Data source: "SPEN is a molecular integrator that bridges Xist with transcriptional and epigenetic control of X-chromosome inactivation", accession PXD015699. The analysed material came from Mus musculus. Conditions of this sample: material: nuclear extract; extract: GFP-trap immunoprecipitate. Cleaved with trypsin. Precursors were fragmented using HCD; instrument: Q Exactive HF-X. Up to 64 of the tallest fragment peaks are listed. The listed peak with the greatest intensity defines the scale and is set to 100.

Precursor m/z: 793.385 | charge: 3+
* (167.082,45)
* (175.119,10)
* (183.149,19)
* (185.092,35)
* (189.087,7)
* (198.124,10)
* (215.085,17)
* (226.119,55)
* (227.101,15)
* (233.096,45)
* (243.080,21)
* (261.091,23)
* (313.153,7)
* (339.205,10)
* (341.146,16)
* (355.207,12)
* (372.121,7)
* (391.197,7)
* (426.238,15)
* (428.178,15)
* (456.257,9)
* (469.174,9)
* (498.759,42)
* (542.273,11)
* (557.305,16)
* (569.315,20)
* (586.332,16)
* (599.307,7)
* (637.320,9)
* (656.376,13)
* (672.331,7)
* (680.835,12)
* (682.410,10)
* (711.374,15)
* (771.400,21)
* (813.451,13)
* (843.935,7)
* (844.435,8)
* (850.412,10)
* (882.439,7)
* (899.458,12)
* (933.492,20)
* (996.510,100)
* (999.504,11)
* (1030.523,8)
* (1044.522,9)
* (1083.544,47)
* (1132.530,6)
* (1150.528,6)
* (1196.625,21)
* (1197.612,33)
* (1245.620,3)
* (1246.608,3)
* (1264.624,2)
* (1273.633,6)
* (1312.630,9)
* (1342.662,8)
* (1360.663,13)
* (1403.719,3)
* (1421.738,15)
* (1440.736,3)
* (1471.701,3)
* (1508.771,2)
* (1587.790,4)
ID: STMDASVVFKDPTGEMLGTVHR, probability 0.99
PTMs: none
Calculated monoisotopic mass: 2377.1406 Da
Backbone bonds with an ion: 10 of 21
Neutral mass: 2377.133 Da
Ion assignments: y1+ at 175.12 | b2+ at 189.09 | y10-NH3++ at 542.27 | y5+ at 569.32 | y11++ at 599.31 | y7+ at 813.45 | y15++ at 843.94 | y15++ isotope at 844.44 | y9+ at 999.50 | y11+ at 1197.61 | y12+ at 1312.63 | y13+ at 1440.74 | y14+ at 1587.79